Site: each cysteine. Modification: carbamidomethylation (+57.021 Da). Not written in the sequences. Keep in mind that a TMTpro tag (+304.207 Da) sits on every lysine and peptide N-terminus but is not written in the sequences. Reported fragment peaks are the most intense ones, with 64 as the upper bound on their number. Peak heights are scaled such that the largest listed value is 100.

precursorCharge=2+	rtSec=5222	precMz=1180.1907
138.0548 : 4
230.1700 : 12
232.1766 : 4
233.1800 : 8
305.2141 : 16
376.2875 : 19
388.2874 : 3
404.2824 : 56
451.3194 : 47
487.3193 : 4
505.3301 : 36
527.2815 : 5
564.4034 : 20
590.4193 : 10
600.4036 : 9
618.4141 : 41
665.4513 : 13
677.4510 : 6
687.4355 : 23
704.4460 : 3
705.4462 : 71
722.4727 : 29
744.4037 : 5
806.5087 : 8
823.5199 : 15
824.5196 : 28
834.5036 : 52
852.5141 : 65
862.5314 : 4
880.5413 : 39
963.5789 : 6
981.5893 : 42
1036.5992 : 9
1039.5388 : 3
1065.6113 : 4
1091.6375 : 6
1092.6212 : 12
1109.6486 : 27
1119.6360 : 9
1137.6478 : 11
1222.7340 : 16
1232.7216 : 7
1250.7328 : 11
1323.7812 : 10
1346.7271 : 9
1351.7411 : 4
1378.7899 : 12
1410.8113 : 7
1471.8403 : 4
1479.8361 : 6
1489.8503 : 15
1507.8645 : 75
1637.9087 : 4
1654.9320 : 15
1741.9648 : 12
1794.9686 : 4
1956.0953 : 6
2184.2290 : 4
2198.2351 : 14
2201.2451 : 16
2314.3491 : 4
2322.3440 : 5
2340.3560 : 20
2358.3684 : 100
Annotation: 451.3194 y1+, 564.4034 y2+, 665.4513 y3+, 722.4727 y4+, 823.5199 y5+, 880.5413 y6+, 981.5893 y7+, 1109.6486 y8+, 1222.7340 y9+, 1323.7812 y10+, 1410.8113 y11+, 1507.8645 y12+, 1654.9320 y13+, 1741.9648 y14+, 1956.0953 y16+, 404.2824 b1+, 505.3301 b2+, 618.4141 b3+, 705.4462 b4+, 852.5141 b5+, 1036.5992 b7+, 1137.6478 b8+, 1250.7328 b9+, 1378.7899 b10+, 1479.8361 b11+, 1637.9087 b13+, 862.5314 y6-H2O+, 963.5789 y7-H2O+, 1091.6375 y8-H2O+, 1092.6212 y8-NH3+, 1489.8503 y12-H2O+, 487.3193 b2-H2O+, 600.4036 b3-H2O+, 687.4355 b4-H2O+, 834.5036 b5-H2O+, 1119.6360 b8-H2O+, 1232.7216 b9-H2O+, 376.2875 a1+, 590.4193 a3+, 677.4510 a4+, 824.5196 a5+, 527.2815 internal-PSTLQ, 305.2141 cleaved tag
Top candidate: VTLSFPSTLQTGTGTLK
Match probability: 99%
Alternatives: none in contention
Precursor error: +0.5 ppm
Backbone bonds with an ion: 16 of 16
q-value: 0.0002
Source protein: Aminopeptidase (Npepps, F1M9V7)
Protein positions: 130-146
Species: Rattus norvegicus
Stretches of unproven order: none

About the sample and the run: Sample organism: Rattus norvegicus. Sample conditions: material: hippocampus; time: aged (70 weeks old at start); tmt mix: ethanol gavage and water gavage rats; fraction: 21. The digestion used trypsin. The experiment used Q Exactive HF as its mass spectrometer.